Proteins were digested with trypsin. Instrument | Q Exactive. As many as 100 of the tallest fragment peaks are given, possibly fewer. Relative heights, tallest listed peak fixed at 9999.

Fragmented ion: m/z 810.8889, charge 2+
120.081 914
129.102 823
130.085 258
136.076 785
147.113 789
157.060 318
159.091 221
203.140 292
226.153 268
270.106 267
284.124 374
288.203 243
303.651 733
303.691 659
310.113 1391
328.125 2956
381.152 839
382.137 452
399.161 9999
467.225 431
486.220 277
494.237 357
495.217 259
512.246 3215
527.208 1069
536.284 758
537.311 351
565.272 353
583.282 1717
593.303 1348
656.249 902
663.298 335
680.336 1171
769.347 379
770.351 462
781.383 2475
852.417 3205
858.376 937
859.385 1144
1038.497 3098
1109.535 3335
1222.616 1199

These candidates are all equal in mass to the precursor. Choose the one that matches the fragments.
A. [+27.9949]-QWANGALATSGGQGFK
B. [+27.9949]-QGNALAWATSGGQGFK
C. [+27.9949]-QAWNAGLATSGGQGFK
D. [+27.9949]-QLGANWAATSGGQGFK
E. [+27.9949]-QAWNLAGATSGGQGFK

B, i.e. [+27.9949]-QGNALAWATSGGQGFK.

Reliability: 0.90
Fragment assignments:
mz,ion
120.081,F immonium
129.102,y1-H2O
130.085,y1-NH3
147.113,y1
157.060,b1
159.091,W immonium
310.113,b3-H2O
328.125,b3
381.152,b4-H2O
382.137,b4-NH3
399.161,b4
494.237,b5-H2O
495.217,b5-NH3
512.246,b5
536.284,y5
565.272,b6-H2O
583.282,b6
593.303,y6
680.336,y7
781.383,y8
852.417,y9
1038.497,y10
1109.535,y11
1222.616,y12